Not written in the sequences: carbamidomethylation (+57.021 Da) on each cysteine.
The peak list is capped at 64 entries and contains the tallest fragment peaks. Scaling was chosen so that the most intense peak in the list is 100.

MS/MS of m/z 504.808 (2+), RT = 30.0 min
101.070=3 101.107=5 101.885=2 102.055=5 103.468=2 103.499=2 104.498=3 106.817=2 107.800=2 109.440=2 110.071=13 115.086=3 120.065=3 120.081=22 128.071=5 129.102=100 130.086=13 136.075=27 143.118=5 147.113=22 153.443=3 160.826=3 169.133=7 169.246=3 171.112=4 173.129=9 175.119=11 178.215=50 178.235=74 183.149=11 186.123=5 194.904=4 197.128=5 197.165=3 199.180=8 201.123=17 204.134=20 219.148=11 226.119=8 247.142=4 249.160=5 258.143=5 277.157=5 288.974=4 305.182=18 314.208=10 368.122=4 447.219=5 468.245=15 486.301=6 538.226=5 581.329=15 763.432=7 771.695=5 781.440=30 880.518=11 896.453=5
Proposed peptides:
1) KVSILYTGK (secure, 99%)
Modifications: none
Formula: C47H81N11O13
Calculated mass: 1007.6015 Da
Matched intensity: 46%
Backbone bonds with an ion: 7 of 8
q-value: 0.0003
Fragment assignments: a1 101.107 | y1-H2O 129.102 | y1-NH3 130.086 | imm. Y 136.075 | y1 147.113 | y2-H2O 186.123 | y2 204.134 | y3 305.182 | int. SIL 314.208 | y4 468.245 | y5 581.329 | y7-H2O 763.432 | y7 781.440 | y8 880.518

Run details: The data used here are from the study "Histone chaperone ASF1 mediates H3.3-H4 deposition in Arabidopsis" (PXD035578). Organism: Arabidopsis thaliana. The proteins underwent trypsin digestion. Fragmentation by HCD.